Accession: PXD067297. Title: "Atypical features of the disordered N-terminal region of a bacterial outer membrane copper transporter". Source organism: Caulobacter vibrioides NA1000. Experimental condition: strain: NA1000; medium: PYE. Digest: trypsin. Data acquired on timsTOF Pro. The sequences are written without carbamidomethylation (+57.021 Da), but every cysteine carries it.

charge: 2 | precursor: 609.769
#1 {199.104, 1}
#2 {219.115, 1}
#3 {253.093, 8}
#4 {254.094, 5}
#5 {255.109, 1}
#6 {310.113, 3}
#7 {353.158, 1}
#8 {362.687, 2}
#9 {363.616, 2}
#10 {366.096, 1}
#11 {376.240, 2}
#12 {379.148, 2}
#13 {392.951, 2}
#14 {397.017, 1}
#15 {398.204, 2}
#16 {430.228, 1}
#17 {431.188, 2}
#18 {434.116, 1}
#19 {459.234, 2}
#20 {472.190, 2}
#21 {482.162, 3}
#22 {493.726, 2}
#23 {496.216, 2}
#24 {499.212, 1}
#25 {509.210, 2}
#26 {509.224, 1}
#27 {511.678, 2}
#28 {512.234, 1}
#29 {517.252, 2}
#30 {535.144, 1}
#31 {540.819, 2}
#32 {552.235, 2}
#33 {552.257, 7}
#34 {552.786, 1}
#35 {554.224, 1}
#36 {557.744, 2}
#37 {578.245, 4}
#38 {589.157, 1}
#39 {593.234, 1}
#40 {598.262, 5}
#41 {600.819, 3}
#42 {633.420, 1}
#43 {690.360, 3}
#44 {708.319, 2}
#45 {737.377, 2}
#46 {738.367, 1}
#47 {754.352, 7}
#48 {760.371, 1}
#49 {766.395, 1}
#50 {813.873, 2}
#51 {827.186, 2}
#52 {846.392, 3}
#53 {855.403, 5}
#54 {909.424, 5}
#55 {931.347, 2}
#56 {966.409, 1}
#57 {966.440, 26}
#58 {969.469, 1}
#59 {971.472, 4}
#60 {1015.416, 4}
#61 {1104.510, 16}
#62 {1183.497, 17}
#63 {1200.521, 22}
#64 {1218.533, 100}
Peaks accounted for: parent 1218.533, y9 966.440, b2 253.093, y10²⁺ 552.257, y8 909.424, b3 310.113, b5 482.162, y6 737.377
Top candidate: DHGGDCFAAIR
Assignment confidence: 99%
Modifications: only the fixed ones
Chemical formula: C50H75N17O17S
Theoretical neutral mass: 1217.5248 Da
Matched intensity: 48%
Bonds covered: 4 of 10
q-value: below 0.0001
Protein: Polyphosphate kinase (ppk1, A0A0H3C7E3)
Protein positions: 352-362
Protein's organism: Caulobacter vibrioides
Stretches of unproven order: G4-D5, C6-R11